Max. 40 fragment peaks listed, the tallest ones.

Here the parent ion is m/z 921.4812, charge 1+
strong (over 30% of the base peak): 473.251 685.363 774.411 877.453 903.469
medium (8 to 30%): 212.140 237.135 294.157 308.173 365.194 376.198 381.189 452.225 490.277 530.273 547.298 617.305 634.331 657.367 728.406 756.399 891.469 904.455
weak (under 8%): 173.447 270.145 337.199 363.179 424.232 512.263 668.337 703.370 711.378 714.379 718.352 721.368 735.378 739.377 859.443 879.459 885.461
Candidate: VSTSGPRAF
Assignment confidence: high
Modifications: none | Formula: C40H64N12O13 | Monoisotopic mass: 920.4716 Da | Precursor mass error: +2.5 ppm | Explained intensity: 48% | Backbone bonds with an ion: 6 of 8 | Taxon: Homo sapiens | Measured neutral mass: 920.474 Da | Residues whose order the peaks leave open: V1-S2, P6-R7
Explained peaks: 490.277 y4, 547.298 y5, 634.331 y6, 735.378 y7, 685.363 b7, 756.399 b8, 473.251 y4-NH3, 530.273 y5-NH3, 617.305 y6-NH3, 718.352 y7-NH3, 668.337 b7-NH3, 739.377 b8-NH3, 657.367 a7, 728.406 a8, 903.469 parent-H2O, 904.455 parent-NH3

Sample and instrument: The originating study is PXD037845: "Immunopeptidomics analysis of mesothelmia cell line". Taxonomy: Homo sapiens. Keep in mind that nobody digested this sample with a protease before measuring it. The mass spectrometer used for acquisition was Orbitrap Fusion.